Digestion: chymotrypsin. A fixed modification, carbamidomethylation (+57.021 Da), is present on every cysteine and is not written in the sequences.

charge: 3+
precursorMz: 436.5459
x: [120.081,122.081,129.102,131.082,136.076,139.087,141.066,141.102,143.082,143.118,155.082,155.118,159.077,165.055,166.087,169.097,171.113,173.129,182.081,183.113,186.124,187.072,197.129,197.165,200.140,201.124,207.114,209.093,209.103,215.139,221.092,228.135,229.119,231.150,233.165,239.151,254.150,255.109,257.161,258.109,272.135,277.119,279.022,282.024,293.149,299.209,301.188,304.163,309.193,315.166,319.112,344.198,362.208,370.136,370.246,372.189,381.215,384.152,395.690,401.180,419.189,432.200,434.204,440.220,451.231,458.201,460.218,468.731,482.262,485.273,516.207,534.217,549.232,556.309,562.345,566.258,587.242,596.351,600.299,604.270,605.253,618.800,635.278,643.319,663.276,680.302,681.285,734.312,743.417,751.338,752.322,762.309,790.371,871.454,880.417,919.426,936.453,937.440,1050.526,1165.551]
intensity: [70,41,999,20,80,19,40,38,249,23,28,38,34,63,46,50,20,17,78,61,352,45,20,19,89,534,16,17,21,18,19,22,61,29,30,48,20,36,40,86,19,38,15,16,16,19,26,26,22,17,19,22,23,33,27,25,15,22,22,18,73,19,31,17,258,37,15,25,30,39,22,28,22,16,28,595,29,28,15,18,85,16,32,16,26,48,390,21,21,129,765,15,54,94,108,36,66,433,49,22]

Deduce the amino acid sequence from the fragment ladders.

The precursor ion (m/z 436.5459, charge 3+) has a neutral mass of 1306.616 Da.

y series, C-terminal residue first, counted from water plus a proton (19.018):
y1 166.087: +147.069 = F
y3 451.231: +285.144 = tentatively E + R, or V + W, order unknown
y4 566.258: +115.027 = D
y5 681.285: +115.027 = maybe D
y6 752.322: +71.037 = A
y7 880.417: +128.095 = K
y8 937.440: +57.023 = G
y9 1050.526: +113.086 = L/I
y10 1165.551: +115.025 = D
Final y -> MH+: 142.07 = maybe A + A

With a proton (1.007) as the starting point, the b ladder from the N-terminus reads:
b2 143.082: +142.075 = maybe A + A
b3 258.109: +115.027 = D
b ion 556.309: +298.200 = an unread stretch

From these steps alone: [gap 142.075]DLGKA[gap 115.027]D[gap 285.144]F. Read L as L or I.

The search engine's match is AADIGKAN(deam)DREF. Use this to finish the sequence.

142.075 = AA (calculated 142.074)
115.027 = N(deam) (calculated 115.027)
285.144 = RE (calculated 285.144)
Its calculated mass is 1306.615 Da, and the precursor gives 1306.616.

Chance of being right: 99%
Assigned peaks:
m/z 120.08: imm(F)
m/z 143.08: b2
m/z 143.12: IG-CO internal
m/z 159.08: AD-CO internal
m/z 166.09: y1
m/z 171.11: IG internal
m/z 186.12: GK internal
m/z 187.07: AD internal
m/z 200.14: KA internal
m/z 201.12: DI-CO internal
m/z 229.12: DI internal
m/z 257.16: GKA internal
m/z 258.11: b3
m/z 272.14: DR internal
m/z 277.12: y2-H2O
m/z 299.21: IGK internal
m/z 315.17: KAN(deam) internal
m/z 370.25: IGKA internal
m/z 372.19: GKAN(deam) internal
m/z 401.18: DRE internal
m/z 432.20: y7-NH3++
m/z 434.20: y3-NH3
m/z 451.23: y3
m/z 458.20: AN(deam)DR internal
m/z 460.22: y8-H2O++
m/z 516.21: N(deam)DRE internal
m/z 549.23: y4-NH3
m/z 556.31: b6
m/z 566.26: y4
m/z 618.80: y11++
m/z 663.28: y5-H2O
m/z 681.29: y5
m/z 734.31: y6-H2O
m/z 752.32: y6
m/z 880.42: y7
m/z 919.43: y8-H2O
m/z 937.44: y8
m/z 1050.53: y9
m/z 1165.55: y10